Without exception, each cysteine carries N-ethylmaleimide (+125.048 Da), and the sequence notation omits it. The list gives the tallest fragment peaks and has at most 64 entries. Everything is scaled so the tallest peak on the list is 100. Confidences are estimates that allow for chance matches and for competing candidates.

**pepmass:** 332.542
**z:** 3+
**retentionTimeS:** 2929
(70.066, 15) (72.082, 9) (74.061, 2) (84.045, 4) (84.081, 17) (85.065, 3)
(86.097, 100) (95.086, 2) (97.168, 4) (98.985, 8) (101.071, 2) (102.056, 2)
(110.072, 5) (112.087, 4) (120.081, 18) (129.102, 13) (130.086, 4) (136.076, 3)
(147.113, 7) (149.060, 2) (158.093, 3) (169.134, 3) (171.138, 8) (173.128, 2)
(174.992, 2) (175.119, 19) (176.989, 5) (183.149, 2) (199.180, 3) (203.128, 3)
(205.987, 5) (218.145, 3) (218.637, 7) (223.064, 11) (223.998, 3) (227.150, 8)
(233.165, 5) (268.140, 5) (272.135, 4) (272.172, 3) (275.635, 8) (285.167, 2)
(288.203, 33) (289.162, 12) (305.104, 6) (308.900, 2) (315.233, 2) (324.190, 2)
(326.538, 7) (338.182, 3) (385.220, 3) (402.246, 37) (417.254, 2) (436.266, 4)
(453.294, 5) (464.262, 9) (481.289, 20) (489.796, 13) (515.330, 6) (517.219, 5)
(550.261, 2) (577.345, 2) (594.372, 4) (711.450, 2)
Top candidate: QRPVILNR
How sure: 99%
Molecular formula: C43H78N16O11
Calculated monoisotopic mass: 994.6036 Da
Share of listed intensity explained: 53%
Source protein: Cyclin-dependent kinase 12 (Cdk12, Q9VP22)
Precursor neutral mass: 994.604 Da
Order not fixed by the main ion series: Q1-R2, P3-V4
Annotation: 70.066 = immonium P, 72.082 = immonium V, 84.045 = immonium Q-NH3, 86.097 = immonium L/I, 101.071 = a1, 112.087 = immonium R-NH3, 158.093 = y1-NH3, 175.119 = y1, 268.140 = b2-NH3, 272.135 = y2-NH3, 285.167 = b2, 289.162 = y2, 326.538 = precursor-H2O+++, 385.220 = y3-NH3, 402.246 = y3, 453.294 = a4, 464.262 = b4-NH3, 481.289 = b4, 515.330 = y4, 577.345 = b5-NH3, 594.372 = b5, 711.450 = y6

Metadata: The biological material was derived from Drosophila melanogaster. Peptides were generated by digestion with trypsin. Tandem mass spectra were obtained on Q Exactive Plus by means of HCD fragmentation.